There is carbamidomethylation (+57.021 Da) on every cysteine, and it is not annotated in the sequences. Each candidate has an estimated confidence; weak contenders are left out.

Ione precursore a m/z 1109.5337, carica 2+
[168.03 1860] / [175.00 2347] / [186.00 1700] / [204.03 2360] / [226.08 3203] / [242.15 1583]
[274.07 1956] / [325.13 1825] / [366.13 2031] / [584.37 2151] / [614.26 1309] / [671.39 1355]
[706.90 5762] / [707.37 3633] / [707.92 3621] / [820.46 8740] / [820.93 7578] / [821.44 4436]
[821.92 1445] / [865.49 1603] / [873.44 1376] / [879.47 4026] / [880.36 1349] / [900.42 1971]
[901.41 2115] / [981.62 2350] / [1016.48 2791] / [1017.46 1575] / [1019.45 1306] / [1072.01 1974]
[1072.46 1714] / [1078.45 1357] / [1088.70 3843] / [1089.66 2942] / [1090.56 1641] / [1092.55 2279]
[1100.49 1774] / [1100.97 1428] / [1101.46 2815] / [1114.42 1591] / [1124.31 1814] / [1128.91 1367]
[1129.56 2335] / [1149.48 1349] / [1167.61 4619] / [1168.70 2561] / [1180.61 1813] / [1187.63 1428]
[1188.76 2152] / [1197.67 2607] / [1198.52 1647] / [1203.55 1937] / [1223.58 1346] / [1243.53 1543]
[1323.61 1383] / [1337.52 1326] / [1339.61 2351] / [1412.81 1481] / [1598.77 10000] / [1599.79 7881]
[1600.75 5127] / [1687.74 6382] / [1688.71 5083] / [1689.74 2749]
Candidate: SWAQKQCSILHGPTFAACR - fairly confident
Elemental formula: C96H148N30O27S2 | Calculated mass: 2217.0572 Da | Error: -1.9 ppm | Explained intensity: 17% | Protein: Mucin-5B (MUC5B, Q9HC84) | Location: 1079-1097 | Measured neutral mass: 2217.053 Da
Fragment assignments: 175.00 y1; 879.47 y8; 1016.48 y9; 1129.56 y10; 873.44 y15^2; 274.07 b2; 1339.61 b11; 707.37 y6-18; 584.37 b5-17; 1072.46 b9-17; 1100.49 parent-18^2; 880.36 y8 M+1; 1017.46 y9 M+1

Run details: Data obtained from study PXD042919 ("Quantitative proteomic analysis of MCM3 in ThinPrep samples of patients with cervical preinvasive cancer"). Biological source: Homo sapiens. Experimental condition: material: cervical cytology cells (ThinPrep liquid-based sample); method: Orbitrap Fusion, DDA. The digesting enzyme was trypsin. Fragment m/z values are accurate only to about 0.5.